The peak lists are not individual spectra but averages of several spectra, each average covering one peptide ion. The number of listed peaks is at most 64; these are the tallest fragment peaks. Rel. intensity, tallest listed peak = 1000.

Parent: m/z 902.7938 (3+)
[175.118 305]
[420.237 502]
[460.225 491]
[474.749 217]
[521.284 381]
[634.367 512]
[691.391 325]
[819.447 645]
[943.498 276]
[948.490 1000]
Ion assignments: y1 at 175.12 | b1 at 420.24 | y4 at 460.23 | b2 at 521.28 | b3 at 634.37 | b4 at 691.39 | b5 at 819.45 | y8 at 943.50 | b6 at 948.49
Candidate: (itraq8)-DTLGQEINVTC(cam)EVQ(deam)QLLGNNR (40%); else (itraq8)-DTLGQEINVTC(cam)EVQQ(deam)LLGNNR (40%); else (itraq8)-DTLGQEINVTC(cam)EVQQLLGNN(deam)R (5%)
Taxon: Arabidopsis thaliana

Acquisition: This one is from Arabidopsis thaliana. Fragmentation method: HCD.